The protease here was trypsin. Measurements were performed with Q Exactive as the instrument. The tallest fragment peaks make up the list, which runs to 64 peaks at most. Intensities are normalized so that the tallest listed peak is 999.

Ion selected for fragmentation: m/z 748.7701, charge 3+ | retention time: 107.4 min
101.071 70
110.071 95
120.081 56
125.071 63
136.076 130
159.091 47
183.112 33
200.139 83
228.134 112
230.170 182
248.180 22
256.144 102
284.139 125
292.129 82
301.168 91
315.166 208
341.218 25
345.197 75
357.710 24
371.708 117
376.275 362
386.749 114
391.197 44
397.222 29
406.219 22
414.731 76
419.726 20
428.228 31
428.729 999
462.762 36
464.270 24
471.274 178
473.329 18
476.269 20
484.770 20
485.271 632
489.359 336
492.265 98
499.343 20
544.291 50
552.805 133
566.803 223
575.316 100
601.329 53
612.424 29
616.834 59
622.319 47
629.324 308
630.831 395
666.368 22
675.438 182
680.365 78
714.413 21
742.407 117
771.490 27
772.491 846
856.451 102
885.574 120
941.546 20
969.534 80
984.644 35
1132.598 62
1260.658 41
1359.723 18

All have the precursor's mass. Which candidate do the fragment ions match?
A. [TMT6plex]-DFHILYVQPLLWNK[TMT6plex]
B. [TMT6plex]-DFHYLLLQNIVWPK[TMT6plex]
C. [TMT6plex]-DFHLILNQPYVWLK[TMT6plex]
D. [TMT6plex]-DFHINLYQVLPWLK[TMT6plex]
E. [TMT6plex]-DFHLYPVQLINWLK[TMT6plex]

It's D: [TMT6plex]-DFHINLYQVLPWLK[TMT6plex]. Matched b and y ion counts: 7 for A, 6 for B, 9 for C, 23 for D and 9 for E.

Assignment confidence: high, 99%
What each peak is:
| m/z | ion |
|---|---|
| 428.729 | b5++ |
| 772.491 | y4 |
| 485.271 | b6++ |
| 630.831 | b8++ |
| 376.275 | y1 |
| 489.359 | y2 |
| 629.324 | b3 |
| 566.803 | b7++ |
| 315.166 | b3++ |
| 230.170 | whole tag |
| 675.438 | y3 |
| 136.076 | Y immonium |
| 284.139 | int PW |
| 885.574 | y5 |
| 371.708 | b4++ |
| 742.407 | b4 |
| 386.749 | y4++ |
| 228.134 | int IN |
| 856.451 | b5 |
| 256.144 | int PW-CO |
| 492.265 | b2 |
| 110.071 | H immonium |
| 200.139 | int IN-CO |
| 292.129 | int YQ |
| 969.534 | b6 |
| 680.365 | b9++ |
| 345.197 | b1 |
| 101.071 | Q immonium |
| 1132.598 | b7 |
| 120.081 | F immonium |
| 601.329 | a3 |
| 622.319 | b8-NH3++ |
| 159.091 | W immonium |
| 391.197 | int NLY |
| 1260.658 | b8 |
| 984.644 | y6 |
| 397.222 | int LPW |
| 341.218 | int INL |
| 464.270 | a2 |
| 714.413 | a4 |
| 941.546 | a6 |
| 419.726 | b5-H2O++ |
| 476.269 | b6-H2O++ |
| 1359.723 | b9 |